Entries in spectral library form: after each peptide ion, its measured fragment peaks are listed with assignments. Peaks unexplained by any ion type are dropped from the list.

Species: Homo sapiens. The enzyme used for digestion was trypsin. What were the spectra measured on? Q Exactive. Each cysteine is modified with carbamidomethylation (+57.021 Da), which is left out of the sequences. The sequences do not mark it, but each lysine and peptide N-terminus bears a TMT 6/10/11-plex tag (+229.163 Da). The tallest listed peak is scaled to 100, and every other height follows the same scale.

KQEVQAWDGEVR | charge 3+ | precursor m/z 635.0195
[101.071 10] = immonium Q
[158.092 21] = y1-17
[159.091 50] = immonium W
[175.119 70] = y1
[187.071 12] = internal-GE
[230.170 93] = tag ion
[257.161 31] = y2-17
[274.187 96] = y2
[294.217 12] = b1^2
[302.098 14] = internal-DGE
[358.247 20] = b2^2
[460.251 100] = y4
[575.278 13] = y5
[587.428 13] = b1
[687.491 27] = a2
[761.359 11] = y6
[816.534 79] = a3
[832.394 15] = y7
[844.529 80] = b3
[915.602 24] = a4
[943.598 35] = b4
[1043.662 30] = a5
[1059.517 9] = y9
[1071.656 61] = b5
[1142.693 22] = b6
Reliability: secure, 99%

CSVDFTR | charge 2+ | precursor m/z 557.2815
[112.087 11] = immonium R-17
[120.081 45] = immonium F
[158.093 19] = y1-17
[175.119 61] = y1
[221.129 5] = internal-FT-28
[230.170 27] = tag ion
[249.123 5] = internal-FT
[259.140 16] = y2-17
[276.167 6] = y2
[302.133 4] = internal-SVD
[362.207 11] = a1
[390.201 18] = b1
[423.235 63] = y3
[449.243 5] = a2
[459.224 4] = b2-18
[477.233 22] = b2
[521.235 3] = y4-17
[538.262 5] = y4
[548.309 9] = a3
[576.302 13] = b3
[691.328 100] = b4
[724.364 9] = y6
[810.401 6] = a5
[838.398 12] = b5
Reliability: secure, 99%